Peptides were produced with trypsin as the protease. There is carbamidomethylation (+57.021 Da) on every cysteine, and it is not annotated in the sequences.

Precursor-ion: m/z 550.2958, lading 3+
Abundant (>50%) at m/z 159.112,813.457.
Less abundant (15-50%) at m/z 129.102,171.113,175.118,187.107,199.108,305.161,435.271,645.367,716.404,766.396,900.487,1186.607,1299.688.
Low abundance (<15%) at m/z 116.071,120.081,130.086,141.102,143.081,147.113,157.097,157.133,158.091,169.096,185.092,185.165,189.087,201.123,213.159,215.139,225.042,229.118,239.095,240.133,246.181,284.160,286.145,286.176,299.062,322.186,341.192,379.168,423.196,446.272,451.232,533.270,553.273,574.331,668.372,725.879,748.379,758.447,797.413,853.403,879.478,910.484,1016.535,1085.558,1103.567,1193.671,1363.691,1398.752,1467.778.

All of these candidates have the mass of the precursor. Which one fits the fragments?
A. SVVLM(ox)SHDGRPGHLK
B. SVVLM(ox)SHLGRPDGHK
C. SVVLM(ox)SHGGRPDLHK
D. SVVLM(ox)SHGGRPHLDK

B, namely SVVLM(ox)SHLGRPDGHK.

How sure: 90%
Peak identities: [(147.11, "y1"), (341.19, "y3"), (553.27, "y5"), (766.40, "y7"), (879.48, "y8"), (1016.54, "y9"), (1103.57, "y10"), (1363.69, "y12"), (187.11, "b2"), (286.18, "b3"), (129.10, "y1-H2O"), (130.09, "y1-NH3"), (748.38, "y7-H2O"), (1085.56, "y10-H2O"), (1186.61, "y11-CH4SO"), (1299.69, "y12-CH4SO"), (1398.75, "y13-CH4SO"), (169.10, "b2-H2O"), (159.11, "a2")]
Another precursor seems to contribute: TPSPAAQSALR (2+, m/z 549.80): y1 175.12, b2 199.11, y4 446.27, y5 574.33, y6 645.37, y7 716.40, y8 813.46, y9 900.49